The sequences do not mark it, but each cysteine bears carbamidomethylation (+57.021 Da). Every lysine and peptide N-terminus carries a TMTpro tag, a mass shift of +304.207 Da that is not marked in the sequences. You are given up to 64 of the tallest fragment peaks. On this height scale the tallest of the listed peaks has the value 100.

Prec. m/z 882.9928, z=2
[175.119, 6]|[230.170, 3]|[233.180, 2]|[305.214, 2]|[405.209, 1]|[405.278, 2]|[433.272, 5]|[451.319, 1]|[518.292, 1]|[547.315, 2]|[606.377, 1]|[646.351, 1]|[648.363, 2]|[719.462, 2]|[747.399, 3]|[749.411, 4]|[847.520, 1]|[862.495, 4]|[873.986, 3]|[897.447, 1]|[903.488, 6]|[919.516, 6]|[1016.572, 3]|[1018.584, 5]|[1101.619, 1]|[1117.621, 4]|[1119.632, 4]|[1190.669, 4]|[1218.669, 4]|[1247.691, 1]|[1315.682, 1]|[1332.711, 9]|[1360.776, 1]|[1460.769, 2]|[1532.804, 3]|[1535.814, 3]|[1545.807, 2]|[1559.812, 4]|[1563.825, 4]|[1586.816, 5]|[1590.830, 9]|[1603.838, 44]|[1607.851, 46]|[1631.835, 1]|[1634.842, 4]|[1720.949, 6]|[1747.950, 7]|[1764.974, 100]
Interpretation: QNTTLGVTQLTER (confidence 0.99)
Modifications: only the fixed ones
Chemical formula: C68[13C]7H130N20[15N]2O26
Theoretical neutral mass: 1763.9702 Da
Intensity explained: 54%
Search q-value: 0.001
Observed mass: 1763.971 Da
Fragment assignments: 1764.974 (parent); 1332.711 (y12); 175.119 (y1); 903.488 (y8); 919.516 (b6); 433.272 (b1); 1018.584 (b7); 1119.632 (b8); 1117.621 (y10); 1218.669 (y11); 749.411 (b4); 862.495 (b5); 1016.572 (y9); 873.986 (parent-H2O^2+); 747.399 (y6); 547.315 (b2); 648.363 (b3); 305.214 (cleaved tag); 405.278 (a1); 1247.691 (b9); 1315.682 (y12-NH3); 1360.776 (b10); 518.292 (y4); 646.351 (y5); 1101.619 (b8-H2O); 405.209 (y3)

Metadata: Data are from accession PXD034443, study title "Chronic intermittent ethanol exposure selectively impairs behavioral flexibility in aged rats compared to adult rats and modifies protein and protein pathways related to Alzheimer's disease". Sample origin: Rattus norvegicus. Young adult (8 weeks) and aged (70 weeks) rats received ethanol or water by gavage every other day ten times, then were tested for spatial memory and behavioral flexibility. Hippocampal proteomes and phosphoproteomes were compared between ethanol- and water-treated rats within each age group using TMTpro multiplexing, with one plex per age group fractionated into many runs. The sample: material: hippocampus; time: aged (70 weeks old at start); tmt mix: ethanol gavage and water gavage rats; fraction: 23. The digesting enzyme was trypsin. The measurements were made on Q Exactive HF.